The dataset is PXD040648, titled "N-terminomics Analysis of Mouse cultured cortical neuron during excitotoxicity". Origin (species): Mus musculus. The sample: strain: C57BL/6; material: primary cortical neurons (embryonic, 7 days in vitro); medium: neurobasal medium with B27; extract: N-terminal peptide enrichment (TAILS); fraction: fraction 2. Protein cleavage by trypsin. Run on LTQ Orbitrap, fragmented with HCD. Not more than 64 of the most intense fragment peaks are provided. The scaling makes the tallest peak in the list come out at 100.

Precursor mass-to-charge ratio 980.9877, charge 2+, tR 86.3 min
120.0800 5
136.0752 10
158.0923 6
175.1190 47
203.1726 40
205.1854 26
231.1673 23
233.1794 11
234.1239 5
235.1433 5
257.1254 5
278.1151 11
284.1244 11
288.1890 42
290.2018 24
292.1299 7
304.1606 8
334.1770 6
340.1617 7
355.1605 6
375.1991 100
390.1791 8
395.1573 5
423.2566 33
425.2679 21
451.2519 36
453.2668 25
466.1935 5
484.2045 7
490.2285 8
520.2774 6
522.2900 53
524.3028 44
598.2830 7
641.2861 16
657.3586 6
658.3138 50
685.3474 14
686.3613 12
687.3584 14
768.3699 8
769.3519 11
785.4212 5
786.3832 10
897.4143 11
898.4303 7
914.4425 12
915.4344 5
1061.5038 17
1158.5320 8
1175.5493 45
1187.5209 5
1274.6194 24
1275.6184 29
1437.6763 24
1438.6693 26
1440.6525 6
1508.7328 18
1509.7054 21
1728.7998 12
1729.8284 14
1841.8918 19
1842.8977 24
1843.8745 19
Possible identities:
* [Dimethyl:2H(4)]-SLGYAYVNFQQPADAER (probable)
Modified residues: a deuterated dimethyl label on the N-terminus; Elemental formula: C88H125[2H]4N23O28; Calculated monoisotopic mass: 1959.9628 Da; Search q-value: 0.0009; Precursor neutral mass: 1959.961 Da
Peak assignments:
120.0800 5 F immonium
136.0752 10 Y immonium
158.0923 6 y_1-NH3
175.1190 47 y_1
203.1726 40 ?
205.1854 26 a_2
231.1673 23 ?
233.1794 11 b_2
234.1239 5 ?
235.1433 5 ?
257.1254 5 int(QQ)
278.1151 11 ?
284.1244 11 int(PAD)
288.1890 42 ?
290.2018 24 b_3
292.1299 7 int(GYA)
304.1606 8 y_2
334.1770 6 int(LGY)
340.1617 7 ?
355.1605 6 int(PADA)
375.1991 100 y_3
390.1791 8 int(NFQ)
395.1573 5 ?
423.2566 33 ?
425.2679 21 a_4
451.2519 36 ?
453.2668 25 b_4
466.1935 5 ?
484.2045 7 int(PADAE)
490.2285 8 y_4
520.2774 6 ?
522.2900 53 ?
524.3028 44 b_5
598.2830 7 ?
641.2861 16 y_6-NH3
657.3586 6 ?
658.3138 50 y_6
685.3474 14 ?
686.3613 12 ?
687.3584 14 b_6
768.3699 8 y_7-H2O
769.3519 11 y_7-NH3
785.4212 5 ?
786.3832 10 y_7
897.4143 11 y_8-NH3
898.4303 7 ?
914.4425 12 y_8
915.4344 5 ?
1061.5038 17 y_9
1158.5320 8 y_10-NH3
1175.5493 45 y_10
1187.5209 5 ?
1274.6194 24 y_11
1275.6184 29 y_11 isotope
1437.6763 24 y_12
1438.6693 26 y_12 isotope
1440.6525 6 ?
1508.7328 18 y_13
1509.7054 21 ?
1728.7998 12 y_15
1729.8284 14 ?
1841.8918 19 y_16
1842.8977 24 y_16 isotope
1843.8745 19 ?